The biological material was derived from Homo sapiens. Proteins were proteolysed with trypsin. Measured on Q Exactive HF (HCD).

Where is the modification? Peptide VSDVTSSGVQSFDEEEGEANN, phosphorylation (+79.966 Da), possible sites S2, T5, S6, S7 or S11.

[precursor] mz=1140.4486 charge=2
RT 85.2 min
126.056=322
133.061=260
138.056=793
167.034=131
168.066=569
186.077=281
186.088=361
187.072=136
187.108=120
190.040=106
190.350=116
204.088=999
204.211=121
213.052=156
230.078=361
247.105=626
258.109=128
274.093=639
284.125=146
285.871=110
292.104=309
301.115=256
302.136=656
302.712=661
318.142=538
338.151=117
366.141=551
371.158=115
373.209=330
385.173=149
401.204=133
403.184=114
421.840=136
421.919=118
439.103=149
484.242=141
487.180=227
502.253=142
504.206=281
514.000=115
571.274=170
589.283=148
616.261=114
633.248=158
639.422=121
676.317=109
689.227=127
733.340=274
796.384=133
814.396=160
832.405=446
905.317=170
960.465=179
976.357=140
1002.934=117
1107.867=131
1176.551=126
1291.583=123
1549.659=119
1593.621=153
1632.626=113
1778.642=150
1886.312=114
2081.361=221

The answer is S11, corresponding to VSDVTSSGVQS[Phospho]FDEEEGEANN. The evidence from b8 at 733.340, b9 at 832.405 and b10 at 960.465 fits S11 and not S7. A modification at S11 accounts for b8 at 733.340, b9 at 832.405 and b10 at 960.465, whereas one at S6 does not. S11, not T5, is consistent with b8 at 733.340, b9 at 832.405 and b10 at 960.465.

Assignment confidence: very high
Labelled peaks: 133.061 y1; 247.105 y2; 318.142 y3; 504.206 y5; 633.248 y6; 1778.642 y16; 187.108 b2; 302.136 b3; 401.204 b4; 502.253 b5; 589.283 b6; 676.317 b7; 733.340 b8; 832.405 b9; 960.465 b10; 230.078 y2-17; 301.115 y3-17; 487.180 y5-17; 1593.621 y15-98; 284.125 b3-18; 484.242 b5-18; 571.274 b6-18; 814.396 b9-18; 1176.551 b12-98; 1291.583 b13-98; 1549.659 b15-98; 373.209 a4; 258.109 internal-GEA; 403.184 internal-SDVT